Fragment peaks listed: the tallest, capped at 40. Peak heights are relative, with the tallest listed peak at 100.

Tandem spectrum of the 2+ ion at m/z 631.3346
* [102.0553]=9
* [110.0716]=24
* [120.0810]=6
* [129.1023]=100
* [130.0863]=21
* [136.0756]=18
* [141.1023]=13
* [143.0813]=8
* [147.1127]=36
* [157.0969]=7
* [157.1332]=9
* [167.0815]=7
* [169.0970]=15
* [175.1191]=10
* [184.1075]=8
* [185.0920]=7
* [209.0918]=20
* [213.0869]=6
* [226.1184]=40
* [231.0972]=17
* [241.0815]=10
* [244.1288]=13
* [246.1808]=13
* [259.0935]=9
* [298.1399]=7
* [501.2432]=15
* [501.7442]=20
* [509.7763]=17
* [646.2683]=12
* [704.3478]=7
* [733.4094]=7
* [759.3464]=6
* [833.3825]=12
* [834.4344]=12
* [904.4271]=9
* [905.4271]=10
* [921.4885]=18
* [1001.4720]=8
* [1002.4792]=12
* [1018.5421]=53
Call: DKPSTASSDLIK
Conf.: probable
Competing matches: -
Chemical formula: C53H92N14O21
Calculated monoisotopic mass: 1260.6561 Da
Intensity explained: 52%
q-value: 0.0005
Protein match: Spliceosome-associated protein CWC27 homolog (Dmel\CG10907, Q9VTN7)
Neutral mass: 1260.655 Da
Stretches of unproven order: D1-K2, S4-T5, A6-L10
Peak assignments:
147.1127  y1
733.4094  y7
921.4885  y9
1018.5421  y10
509.7763  y10++
244.1288  b2
1002.4792  b10
501.7442  b10++
129.1023  y1-H2O
130.0863  y1-NH3
226.1184  b2-H2O

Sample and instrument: Origin (species): Drosophila melanogaster. Peptides were produced with trypsin as the protease. Spectra were acquired by HCD fragmentation; the instrument was Q Exactive.